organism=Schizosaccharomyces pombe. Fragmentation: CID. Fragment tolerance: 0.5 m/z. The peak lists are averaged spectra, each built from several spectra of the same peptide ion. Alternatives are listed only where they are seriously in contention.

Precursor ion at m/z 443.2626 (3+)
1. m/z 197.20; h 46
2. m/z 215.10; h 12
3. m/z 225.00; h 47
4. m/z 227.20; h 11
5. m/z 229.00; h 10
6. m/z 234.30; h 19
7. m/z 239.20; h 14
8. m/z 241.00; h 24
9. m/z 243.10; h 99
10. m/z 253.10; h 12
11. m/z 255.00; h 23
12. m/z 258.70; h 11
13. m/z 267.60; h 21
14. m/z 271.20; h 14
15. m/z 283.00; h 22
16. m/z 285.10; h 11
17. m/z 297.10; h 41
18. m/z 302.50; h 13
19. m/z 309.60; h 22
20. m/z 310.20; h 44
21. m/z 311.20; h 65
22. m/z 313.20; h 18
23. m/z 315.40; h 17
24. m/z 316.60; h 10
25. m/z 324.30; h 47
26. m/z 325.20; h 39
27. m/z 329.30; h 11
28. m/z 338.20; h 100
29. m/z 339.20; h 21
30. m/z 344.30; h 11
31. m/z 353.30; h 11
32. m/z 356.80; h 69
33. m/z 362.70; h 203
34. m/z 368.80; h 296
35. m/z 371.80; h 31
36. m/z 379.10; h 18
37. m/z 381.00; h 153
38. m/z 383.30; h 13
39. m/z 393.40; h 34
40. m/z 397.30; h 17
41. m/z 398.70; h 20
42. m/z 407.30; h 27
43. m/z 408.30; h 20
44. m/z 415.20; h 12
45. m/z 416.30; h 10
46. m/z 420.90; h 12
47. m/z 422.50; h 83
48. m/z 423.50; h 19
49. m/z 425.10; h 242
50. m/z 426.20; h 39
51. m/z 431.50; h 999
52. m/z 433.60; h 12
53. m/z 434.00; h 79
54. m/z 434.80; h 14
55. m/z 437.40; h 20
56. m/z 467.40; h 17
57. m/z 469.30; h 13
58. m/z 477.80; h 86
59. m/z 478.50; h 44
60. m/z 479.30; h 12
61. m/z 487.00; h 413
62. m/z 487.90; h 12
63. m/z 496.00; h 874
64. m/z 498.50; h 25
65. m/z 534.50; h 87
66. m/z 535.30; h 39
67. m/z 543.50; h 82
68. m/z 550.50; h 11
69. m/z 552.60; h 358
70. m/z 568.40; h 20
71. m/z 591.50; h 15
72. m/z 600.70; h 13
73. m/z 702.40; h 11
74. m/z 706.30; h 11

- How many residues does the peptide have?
  The peptide has 11 residues.

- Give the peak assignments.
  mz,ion
431.50,y7^2
496.00,y8^2
487.00,y8-H2O^2
552.60,y9^2
368.80,y9^3
362.70,y9-H2O^3
381.00,y6^2
338.20,b3
534.50,y4
422.50,y7-H2O^2
543.50,y9-H2O^2
225.00,b2
324.30,y5^2
197.20,a2
310.20,a3
568.40,b5

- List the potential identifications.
  1. Q[Gln->pyro-Glu]LLETLLHLHK (prob. 99%)

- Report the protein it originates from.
  Serine/threonine-protein kinase cds1 (cds1, Q09170), residues 277 to 287.

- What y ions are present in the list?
  y4, y5, y6, y7, y8 and y9.

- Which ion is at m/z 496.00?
  Peak at m/z 496.00, assigned y8^2: the last 8 residues (ETLLHLHK), charge 2+.

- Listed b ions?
  b2, b3 and b5.